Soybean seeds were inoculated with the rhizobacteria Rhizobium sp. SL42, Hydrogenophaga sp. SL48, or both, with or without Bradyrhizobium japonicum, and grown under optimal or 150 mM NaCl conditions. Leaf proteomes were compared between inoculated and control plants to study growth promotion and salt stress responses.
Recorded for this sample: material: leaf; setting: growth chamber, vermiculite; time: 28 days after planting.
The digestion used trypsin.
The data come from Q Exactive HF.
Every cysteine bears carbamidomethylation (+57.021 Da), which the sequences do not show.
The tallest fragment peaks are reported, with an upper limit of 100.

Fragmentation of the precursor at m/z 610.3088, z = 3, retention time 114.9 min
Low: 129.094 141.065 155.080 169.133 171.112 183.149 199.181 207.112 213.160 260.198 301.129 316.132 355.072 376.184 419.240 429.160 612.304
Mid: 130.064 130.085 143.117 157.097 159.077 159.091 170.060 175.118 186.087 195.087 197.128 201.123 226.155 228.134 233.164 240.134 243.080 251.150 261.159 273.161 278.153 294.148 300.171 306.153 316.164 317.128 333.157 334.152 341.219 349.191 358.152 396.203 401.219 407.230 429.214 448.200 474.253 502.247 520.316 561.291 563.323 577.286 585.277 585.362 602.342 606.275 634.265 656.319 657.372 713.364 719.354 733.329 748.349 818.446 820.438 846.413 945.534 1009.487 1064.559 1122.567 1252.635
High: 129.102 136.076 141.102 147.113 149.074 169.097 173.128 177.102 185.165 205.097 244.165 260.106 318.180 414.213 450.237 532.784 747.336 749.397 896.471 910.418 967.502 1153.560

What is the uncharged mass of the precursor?
Computed: 1827.905 Da. Method: (m/z − 1.00728) × 3.

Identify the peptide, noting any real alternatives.
  MQGFIVGEFYHLYPK, 0.99

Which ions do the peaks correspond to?
- 129.10: y1-H2O+
- 130.09: y1-NH3+
- 136.08: Y immonium
- 147.11: y1+
- 226.16: y2-H2O+
- 243.08: b2-NH3+
- 244.17: y2+
- 260.11: b2+
- 317.13: b3+
- 318.18: internal GFI
- 333.16: internal QGF
- 407.23: y3+
- 414.21: internal YHL
- 448.20: internal FYH
- 520.32: y4+
- 577.29: b5+
- 657.37: y5+
- 820.44: y6+
- 967.50: y7+
- 1009.49: b9+
- 1153.56: y9+
- 1252.64: y10+
Probable second peptide in the scan: GVPAFWLTAMK (2+), giving b2+ 157.10, y2+ 278.15, y3+ 349.19, y4+ 450.24, y5+ 563.32, y6+ 749.40, y7+ 896.47, y9+ 1064.56